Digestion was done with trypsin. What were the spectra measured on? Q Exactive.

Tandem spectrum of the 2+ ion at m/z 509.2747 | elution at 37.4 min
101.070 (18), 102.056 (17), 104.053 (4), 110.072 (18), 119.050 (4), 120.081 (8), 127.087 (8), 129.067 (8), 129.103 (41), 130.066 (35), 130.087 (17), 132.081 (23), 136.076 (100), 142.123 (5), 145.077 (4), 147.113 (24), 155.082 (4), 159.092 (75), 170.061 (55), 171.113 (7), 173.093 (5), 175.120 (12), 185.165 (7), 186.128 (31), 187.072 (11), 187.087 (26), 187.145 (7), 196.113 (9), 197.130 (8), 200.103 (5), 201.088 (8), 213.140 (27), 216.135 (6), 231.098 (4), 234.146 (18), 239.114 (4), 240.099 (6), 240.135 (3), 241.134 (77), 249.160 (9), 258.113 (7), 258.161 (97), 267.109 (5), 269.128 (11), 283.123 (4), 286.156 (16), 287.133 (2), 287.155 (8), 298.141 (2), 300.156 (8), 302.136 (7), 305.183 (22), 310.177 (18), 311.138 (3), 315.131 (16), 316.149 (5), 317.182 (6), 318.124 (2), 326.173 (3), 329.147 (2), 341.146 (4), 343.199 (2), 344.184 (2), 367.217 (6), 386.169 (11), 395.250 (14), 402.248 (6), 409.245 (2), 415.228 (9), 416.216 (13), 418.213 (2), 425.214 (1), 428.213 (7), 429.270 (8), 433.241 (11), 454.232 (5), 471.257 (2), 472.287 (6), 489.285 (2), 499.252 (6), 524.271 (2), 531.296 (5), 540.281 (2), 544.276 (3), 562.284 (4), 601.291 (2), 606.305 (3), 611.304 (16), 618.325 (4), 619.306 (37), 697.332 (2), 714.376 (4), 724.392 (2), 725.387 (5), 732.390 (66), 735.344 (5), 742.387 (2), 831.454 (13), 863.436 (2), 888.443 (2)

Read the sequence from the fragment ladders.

The precursor is at m/z 509.2747, its charge is 2+, and its neutral mass is 1016.535 Da.

Starting from water plus a proton (19.018), the y series reads from the C-terminus:
y1 147.113: +128.095 = K
y2 234.146: +87.033 = S
y3 305.183: +71.037 = A
y4 433.241: +128.058 = Q
y5 562.284: +129.043 = E
y6 619.306: +57.022 = G
y7 732.390: +113.084 = L/I
y8 831.454: +99.064 = V
From the final y ion to the whole peptide (MH+): 186.09 = W

The matched peptide is WVLGEQASK, calculated mass 1016.529 Da. Note that the steps do not separate L from I.

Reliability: very high, 99%
Peak labels: 101.07 is imm Q; 102.06 is imm E; 129.10 is y1-18; 130.09 is y1-17; 147.11 is y1; 159.09 is imm W; 216.14 is y2-18; 234.15 is y2; 258.16 is a2; 286.16 is b2; 287.13 is int QAS; 300.16 is int LGE; 305.18 is y3; 311.14 is int EQA-18; 315.13 is int GEQ; 329.15 is int EQA; 386.17 is int GEQA; 415.23 is y4-18; 416.22 is y4-17; 428.21 is int LGEQ; 433.24 is y4; 544.28 is y5-18; 562.28 is y5; 601.29 is y6-18; 619.31 is y6; 714.38 is y7-18; 732.39 is y7; 831.45 is y8
Probably mixed in: AGYISDVYK, charge 2, m/z 508.26; its peaks: 129.07 is b2; 310.18 is y2; 409.25 is y3; 524.27 is y4; 611.30 is y5; 724.39 is y6